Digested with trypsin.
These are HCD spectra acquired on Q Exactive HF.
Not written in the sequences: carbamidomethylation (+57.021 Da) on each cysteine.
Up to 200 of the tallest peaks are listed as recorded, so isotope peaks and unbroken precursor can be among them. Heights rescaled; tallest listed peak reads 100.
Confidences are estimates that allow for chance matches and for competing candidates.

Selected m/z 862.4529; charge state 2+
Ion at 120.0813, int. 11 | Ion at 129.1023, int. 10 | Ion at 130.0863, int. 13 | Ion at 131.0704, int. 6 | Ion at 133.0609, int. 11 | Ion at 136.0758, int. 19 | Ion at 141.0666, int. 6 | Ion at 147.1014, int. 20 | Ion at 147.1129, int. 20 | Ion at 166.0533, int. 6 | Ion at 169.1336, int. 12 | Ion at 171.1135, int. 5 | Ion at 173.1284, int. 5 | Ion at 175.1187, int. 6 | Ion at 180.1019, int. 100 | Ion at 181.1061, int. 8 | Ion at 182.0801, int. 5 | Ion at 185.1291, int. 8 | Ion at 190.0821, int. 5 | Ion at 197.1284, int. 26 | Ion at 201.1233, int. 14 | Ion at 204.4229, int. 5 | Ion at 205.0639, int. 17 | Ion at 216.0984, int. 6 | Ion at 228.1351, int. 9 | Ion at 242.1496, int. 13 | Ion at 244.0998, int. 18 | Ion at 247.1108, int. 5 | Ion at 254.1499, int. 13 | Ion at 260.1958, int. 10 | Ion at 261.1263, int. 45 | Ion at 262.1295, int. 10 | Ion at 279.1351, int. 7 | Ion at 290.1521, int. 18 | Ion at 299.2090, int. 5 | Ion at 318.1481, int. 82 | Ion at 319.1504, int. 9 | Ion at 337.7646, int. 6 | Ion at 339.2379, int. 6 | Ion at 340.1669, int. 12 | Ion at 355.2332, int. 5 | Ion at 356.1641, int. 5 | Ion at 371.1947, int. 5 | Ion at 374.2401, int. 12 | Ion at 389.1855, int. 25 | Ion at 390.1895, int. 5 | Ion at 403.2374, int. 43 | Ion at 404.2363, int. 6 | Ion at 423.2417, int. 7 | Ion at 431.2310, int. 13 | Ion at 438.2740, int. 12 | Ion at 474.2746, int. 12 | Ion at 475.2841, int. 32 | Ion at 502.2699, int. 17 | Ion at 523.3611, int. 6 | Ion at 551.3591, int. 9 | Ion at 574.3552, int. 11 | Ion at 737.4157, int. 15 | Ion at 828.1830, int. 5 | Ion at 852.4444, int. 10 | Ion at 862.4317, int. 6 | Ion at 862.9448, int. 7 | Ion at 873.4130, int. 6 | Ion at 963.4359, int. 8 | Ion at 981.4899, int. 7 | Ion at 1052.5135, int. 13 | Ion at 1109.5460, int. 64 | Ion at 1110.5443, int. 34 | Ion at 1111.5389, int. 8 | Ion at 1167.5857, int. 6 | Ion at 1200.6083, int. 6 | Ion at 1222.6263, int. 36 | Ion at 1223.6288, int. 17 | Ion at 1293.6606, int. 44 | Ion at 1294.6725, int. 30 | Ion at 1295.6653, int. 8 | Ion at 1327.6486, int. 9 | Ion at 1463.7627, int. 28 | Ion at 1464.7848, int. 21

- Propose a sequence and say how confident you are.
  LM[Oxidation]GIALGAEDYVTNLK (99%)

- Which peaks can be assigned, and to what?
  y1 = 147.1129; y2 = 260.1958; y3 = 374.2401; y4 = 475.2841; y5 = 574.3552; y6 = 737.4157; y7 = 852.4444; y8 = 981.4899; y9 = 1052.5135; y10 = 1109.5460; y11 = 1222.6263; y12 = 1293.6606; y14 = 1463.7627; b2 = 261.1263; b3 = 318.1481; b4 = 431.2310; b5 = 502.2699; y1-H2O = 129.1023; y1-NH3 = 130.0863; b2-CH4SO = 197.1284; b3-CH4SO = 254.1499; a3 = 290.1521; a4 = 403.2374; a5 = 474.2746; int. GI = 171.1135; int. VT-CO = 173.1284; int. IA = 185.1291; int. VT = 201.1233; int. M[Oxidation]G = 205.0639; int. TN = 216.0984; int. NL = 228.1351; int. GIA = 242.1496; int. GIAL = 355.2332; int. LGAE = 371.1947; int. M[Oxidation]GIA = 389.1855; Imm-Y = 136.0758; b2 iso1 = 262.1295; b3 iso1 = 319.1504; int. M[Oxidation]GIA iso1 = 390.1895; y10 iso1 = 1110.5443; y10 iso2 = 1111.5389; y11 iso1 = 1223.6288; y12 iso1 = 1294.6725; y12 iso2 = 1295.6653

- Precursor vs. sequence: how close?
  The expected m/z is 862.4504, making the error +2.9 ppm.